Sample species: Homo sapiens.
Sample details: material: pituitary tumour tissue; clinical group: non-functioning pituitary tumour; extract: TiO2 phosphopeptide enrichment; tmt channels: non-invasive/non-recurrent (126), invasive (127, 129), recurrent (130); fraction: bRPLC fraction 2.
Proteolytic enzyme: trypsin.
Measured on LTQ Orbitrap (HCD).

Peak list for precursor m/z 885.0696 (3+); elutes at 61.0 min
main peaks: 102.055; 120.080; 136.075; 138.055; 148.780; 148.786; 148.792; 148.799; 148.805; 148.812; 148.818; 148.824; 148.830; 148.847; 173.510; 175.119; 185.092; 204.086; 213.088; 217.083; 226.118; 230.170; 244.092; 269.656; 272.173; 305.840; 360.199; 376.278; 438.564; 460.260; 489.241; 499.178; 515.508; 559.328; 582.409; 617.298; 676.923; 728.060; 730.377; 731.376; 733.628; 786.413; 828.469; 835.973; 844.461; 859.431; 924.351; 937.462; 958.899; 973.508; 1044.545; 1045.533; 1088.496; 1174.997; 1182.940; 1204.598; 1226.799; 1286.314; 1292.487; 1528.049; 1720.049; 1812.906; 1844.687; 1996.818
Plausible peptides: {"(tmt)-ETVGDLEAMNEM(ox)NDELQENAR": 0.65, "(tmt)-ETVGDLEAM(ox)NEMNDELQENAR": 0.30}
The fragments leave the site open.
Protein match: Dynactin subunit 1 (DCTN1, Q14203)
Organism: Homo sapiens
Precursor neutral mass: 2652.187 Da
Annotation for the leading candidate:
175.119 → y1 +R
360.199 → y3 +NA
489.241 → y4 +E
617.298 → y5 +Q
730.377 → y6 +L
859.431 → y7 +E
1088.496 → y9 +ND
460.260 → b2 +(tmt)-ET
559.328 → b3 +V
731.376 → b5 +GD
844.461 → b6 +L
973.508 → b7 +E
1044.545 → b8 +A
102.055 → E immonium
230.170 → intact tag